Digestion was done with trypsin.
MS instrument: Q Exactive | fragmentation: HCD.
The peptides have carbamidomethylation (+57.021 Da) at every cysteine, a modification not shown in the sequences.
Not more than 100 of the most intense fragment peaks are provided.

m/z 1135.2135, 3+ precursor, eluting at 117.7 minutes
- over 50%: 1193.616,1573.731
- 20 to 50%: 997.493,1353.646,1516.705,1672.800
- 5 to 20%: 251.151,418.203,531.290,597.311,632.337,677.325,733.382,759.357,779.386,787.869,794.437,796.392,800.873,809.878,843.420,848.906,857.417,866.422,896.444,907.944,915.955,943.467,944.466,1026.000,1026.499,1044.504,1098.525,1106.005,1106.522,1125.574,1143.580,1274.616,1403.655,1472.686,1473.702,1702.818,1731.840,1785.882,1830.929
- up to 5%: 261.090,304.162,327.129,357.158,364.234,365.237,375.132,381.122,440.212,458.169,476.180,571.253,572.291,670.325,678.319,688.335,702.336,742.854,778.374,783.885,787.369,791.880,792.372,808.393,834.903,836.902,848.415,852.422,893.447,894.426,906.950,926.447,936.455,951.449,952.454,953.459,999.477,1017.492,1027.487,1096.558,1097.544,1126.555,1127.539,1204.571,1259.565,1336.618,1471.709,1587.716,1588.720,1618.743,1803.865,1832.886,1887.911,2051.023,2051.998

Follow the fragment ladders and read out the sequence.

Precursor (3+) at m/z 1135.2135: neutral mass 3402.619 Da.

y ions in order from the C-terminus, measured from water plus a proton (19.018):
y2 304.162: +285.144 = perhaps E + R, or V + W (order unknown)
y3 418.203: +114.041 = N
y4 531.290: +113.087 = L/I
y5 632.337: +101.047 = T
y6 733.382: +101.045 = T
y7 896.444: +163.062 = Y
y8 997.493: +101.049 = T
y9 1096.558: +99.065 = V
y10 1193.616: +97.058 = P
y11 1353.646: +160.030 = C(+57.02)
y12 1516.705: +163.059 = Y
y13 1573.731: +57.026 = G
y14 1672.800: +99.069 = V
y15 1785.882: +113.082 = L/I
Remainder from the last y ion to MH+: 1617.74 = residues not identified by this step

b-ion ladder, read starting at the N-terminus, from a single proton (1.007):
b? 796.392: +795.385 = residues not identified by this step
b? 943.467: +147.075 = F
b? 1044.504: +101.037 = T
b? 1143.580: +99.076 = V
b? 1274.616: +131.036 = M
b? 1403.655: +129.039 = E
b? 1618.743: +215.088 = perhaps N + T, or Q + S (order unknown)
b? 1731.840: +113.097 = L/I
b? 1887.911: +156.071 = perhaps G + V (order unknown)

These singly charged ions give only part of the sequence: [gap 795.385]FTVME[gap 215.088]LVGYCPVTYTTLN[gap 285.144]. L stands for leucine or isoleucine, which have the same mass.

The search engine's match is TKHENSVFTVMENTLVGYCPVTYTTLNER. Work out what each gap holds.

795.385 Da is TKHENSV, whose residues add up to 795.388.
215.088 Da is NT, whose residues add up to 215.091.
285.144 Da is ER, whose residues add up to 285.144.
Peptide mass: 3402.622 Da (calculated).

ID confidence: confident
Assigned peaks:
- 261.090: internal ME
- 304.162: y2
- 357.158: internal CPV
- 375.132: internal MEN
- 381.122: internal GYC
- 418.203: y3
- 440.212: y7-NH3(2+)
- 476.180: internal MENT
- 531.290: y4
- 572.291: b10(2+)
- 597.311: y10(2+)
- 632.337: y5
- 677.325: y11(2+)
- 702.336: b12(2+)
- 733.382: y6
- 759.357: b13(2+)
- 778.374: b7-H2O
- 787.369: y13(2+)
- 787.869: y13(2+)+i
- 796.392: b7
- 800.873: b14-H2O(2+)
- 809.878: b14(2+)
- 836.902: y14(2+)
- 857.417: b15-H2O(2+)
- 866.422: b15(2+)
- 893.447: y15(2+)
- 896.444: y7
- 906.950: b16-H2O(2+)
- 915.955: b16(2+)
- 926.447: b8-NH3
- 943.467: b8
- 944.466: b17(2+)
- 997.493: y8
- 1017.492: b18-NH3(2+)
- 1026.000: b18(2+)
- 1026.499: b9-H2O
- 1027.487: b9-NH3
- 1044.504: b9
- 1096.558: y9
- 1106.005: b19(2+)
- 1125.574: b10-H2O
- 1126.555: b10-NH3
- 1143.580: b10
- 1193.616: y10
- 1274.616: b11
- 1336.618: y11-NH3
- 1353.646: y11
- 1403.655: b12
- 1516.705: y12
- 1573.731: y13
- 1618.743: b14
- 1672.800: y14
- 1731.840: b15
- 1785.882: y15
- 1887.911: b17